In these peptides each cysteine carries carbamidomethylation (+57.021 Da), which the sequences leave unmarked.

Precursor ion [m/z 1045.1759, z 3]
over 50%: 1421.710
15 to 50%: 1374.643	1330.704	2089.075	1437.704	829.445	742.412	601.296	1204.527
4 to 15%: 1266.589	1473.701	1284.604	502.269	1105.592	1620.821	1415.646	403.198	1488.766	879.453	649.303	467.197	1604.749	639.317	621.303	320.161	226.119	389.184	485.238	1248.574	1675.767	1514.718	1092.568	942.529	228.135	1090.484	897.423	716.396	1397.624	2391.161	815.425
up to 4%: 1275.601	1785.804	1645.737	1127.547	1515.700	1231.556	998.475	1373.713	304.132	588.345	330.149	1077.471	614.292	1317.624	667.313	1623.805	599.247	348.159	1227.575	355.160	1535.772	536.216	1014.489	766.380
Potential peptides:
- ALHGAQSTMTQTGMVMGTPQYLSPEQALGK, 90%
Chemical formula: C133H217N37O44S3 | Theoretical neutral mass: 3132.5042 Da | Error: +0.5 ppm | Matched intensity: 32% | From protein: non-specific serine/threonine protein kinase (pknB3, A0ABY3Z2U3) | Measured neutral mass: 3132.506 Da | Order taken from the database: A1-T8, Q11-T12, G17-T18, P19-Q20, P24-K30
Assignments:
m/z 355.16: int(PEQ)
m/z 389.18: int(PQY)
m/z 502.27: int(PQYL)
m/z 614.29: b12++
m/z 742.41: y7
m/z 766.38: b8
m/z 829.45: y8
m/z 897.42: b9
m/z 942.53: y9
m/z 998.48: b10
m/z 1105.59: y10
m/z 1227.58: b12
m/z 1266.59: b13-H2O
m/z 1284.60: b13
m/z 1330.70: y12
m/z 1397.62: b14-H2O
m/z 1415.65: b14
m/z 1488.77: y14
m/z 1514.72: b15
m/z 1645.74: b16
m/z 1785.80: b18-H2O

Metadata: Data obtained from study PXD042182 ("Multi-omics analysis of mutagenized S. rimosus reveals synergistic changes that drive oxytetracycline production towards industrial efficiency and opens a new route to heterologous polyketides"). Origin (species): Streptomyces rimosus subsp. rimosus. Recorded for this sample: material: cells. Proteins were subjected to digestion with trypsin. The mass spectrometer used for acquisition was Q Exactive HF. Where isotope peaks gave a fragment's charge, it was converted to its singly charged m/z.